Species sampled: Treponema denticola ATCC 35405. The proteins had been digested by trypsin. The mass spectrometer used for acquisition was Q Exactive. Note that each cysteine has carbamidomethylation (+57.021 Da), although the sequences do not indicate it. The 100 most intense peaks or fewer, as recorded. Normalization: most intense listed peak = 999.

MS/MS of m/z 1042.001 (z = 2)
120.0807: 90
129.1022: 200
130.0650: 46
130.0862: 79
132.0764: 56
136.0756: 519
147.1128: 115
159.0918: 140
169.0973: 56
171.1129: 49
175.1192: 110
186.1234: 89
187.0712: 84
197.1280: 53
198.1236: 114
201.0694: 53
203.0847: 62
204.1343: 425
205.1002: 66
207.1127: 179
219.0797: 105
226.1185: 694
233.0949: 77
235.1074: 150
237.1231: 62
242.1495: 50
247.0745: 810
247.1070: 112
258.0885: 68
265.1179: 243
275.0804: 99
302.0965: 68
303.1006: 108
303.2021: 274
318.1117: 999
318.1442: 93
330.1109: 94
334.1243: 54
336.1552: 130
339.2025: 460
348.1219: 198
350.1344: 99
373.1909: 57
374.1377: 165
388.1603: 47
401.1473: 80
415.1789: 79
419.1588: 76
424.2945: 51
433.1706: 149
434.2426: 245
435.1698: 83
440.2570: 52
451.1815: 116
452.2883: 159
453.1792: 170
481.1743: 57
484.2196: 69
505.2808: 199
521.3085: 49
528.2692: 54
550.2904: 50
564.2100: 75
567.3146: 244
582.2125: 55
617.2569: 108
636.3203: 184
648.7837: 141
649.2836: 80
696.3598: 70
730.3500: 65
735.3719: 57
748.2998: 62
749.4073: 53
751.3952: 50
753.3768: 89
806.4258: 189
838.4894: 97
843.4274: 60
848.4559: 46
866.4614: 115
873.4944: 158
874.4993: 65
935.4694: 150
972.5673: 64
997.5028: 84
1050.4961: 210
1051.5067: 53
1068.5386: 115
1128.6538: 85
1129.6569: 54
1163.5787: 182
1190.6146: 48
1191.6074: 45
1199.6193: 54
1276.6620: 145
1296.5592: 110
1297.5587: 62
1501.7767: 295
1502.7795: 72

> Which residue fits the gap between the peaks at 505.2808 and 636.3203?
The two peaks differ by 131.0395; this matches methionine (M), residue mass 131.0405.

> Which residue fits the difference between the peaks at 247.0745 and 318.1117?
The difference is 71.0372, which corresponds to alanine (A), residue mass 71.0371.

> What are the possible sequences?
{"MDAYTPQLLDEGLMAMVGK": "99%"}

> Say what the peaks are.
{"129.1022": "y1-H2O", "130.0862": "y1-NH3", "136.0756": "immonium Y", "147.1128": "y1", "171.1129": "int. GL", "186.1234": "y2-H2O", "187.0712": "int. DA", "198.1236": "int. PQ-CO", "203.0847": "int. MA", "204.1343": "y2", "207.1127": "int. AY-CO", "219.0797": "a2", "226.1185": "int. PQ", "235.1074": "int. AY", "237.1231": "int. YT-CO", "242.1495": "int. QL", "247.0745": "b2", "247.1070": "int. YT-H2O", "265.1179": "int. YT", "302.0965": "int. DEG", "303.2021": "y3", "318.1117": "b3", "318.1442": "int. AYT-H2O", "334.1243": "int. MAM", "336.1552": "int. AYT", "339.2025": "int. PQL", "350.1344": "int. DAY", "373.1909": "int. GLMA", "415.1789": "int. LDEG", "434.2426": "y4", "451.1815": "int. DAYT", "452.2883": "int. PQLL", "453.1792": "a4", "481.1743": "b4", "505.2808": "y5", "564.2100": "b5-H2O", "567.3146": "int. PQLLD", "636.3203": "y6", "696.3598": "int. PQLLDE", "749.4073": "y7", "751.3952": "y14++", "806.4258": "y8", "935.4694": "y9", "1050.4961": "y10", "1051.5067": "y10 isotope", "1163.5787": "y11", "1276.6620": "y12", "1501.7767": "y14", "1502.7795": "y14 isotope"}

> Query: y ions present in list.
y1, y2, y3, y4, y5, y6, y7, y8, y9, y10, y11, y12 and y14.